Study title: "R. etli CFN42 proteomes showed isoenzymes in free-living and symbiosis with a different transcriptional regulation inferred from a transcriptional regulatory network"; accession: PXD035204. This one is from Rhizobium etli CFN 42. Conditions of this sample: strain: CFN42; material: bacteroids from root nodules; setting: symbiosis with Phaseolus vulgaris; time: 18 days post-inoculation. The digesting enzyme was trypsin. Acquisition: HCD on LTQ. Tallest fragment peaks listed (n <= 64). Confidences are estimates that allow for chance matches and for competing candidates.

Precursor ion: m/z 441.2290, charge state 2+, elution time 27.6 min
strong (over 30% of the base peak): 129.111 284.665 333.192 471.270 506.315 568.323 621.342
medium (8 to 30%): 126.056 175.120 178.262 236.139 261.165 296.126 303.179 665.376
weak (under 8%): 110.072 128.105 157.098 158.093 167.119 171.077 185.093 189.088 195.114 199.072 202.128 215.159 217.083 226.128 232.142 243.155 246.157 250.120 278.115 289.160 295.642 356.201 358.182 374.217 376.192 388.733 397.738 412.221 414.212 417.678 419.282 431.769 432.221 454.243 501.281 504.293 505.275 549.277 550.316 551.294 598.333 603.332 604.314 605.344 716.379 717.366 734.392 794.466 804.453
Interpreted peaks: 175.120 y1 +R | 232.142 y2 +G | 303.179 y3 +A | 374.217 y4 +A | 471.270 y5 +P | 236.139 y5^2 | 568.323 y6 +P | 284.665 y6^2 | 665.376 y7 +P | 333.192 y7^2 | 217.083 b2 +ES | 158.093 y1-NH3 | 454.243 y5-NH3 | 551.294 y6-NH3 | 734.392 y8-H2O | 199.072 b2-H2O | 296.126 b3-H2O | 189.088 a2 | 432.221 prec-H2O^2 | 157.098 internal-SP-CO | 167.119 internal-PP-CO | 185.093 internal-SP | 195.114 internal-PP
Top hit: ESPPPAAGR [very high]
PTMs: none
Elemental formula: C37H60N12O13
Theoretical neutral mass: 880.4403 Da
Precursor error: +3.6 ppm
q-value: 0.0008
Taxon: Rhizobium etli
Precursor neutral mass: 880.443 Da
Residues whose order the peaks leave open: E1-S2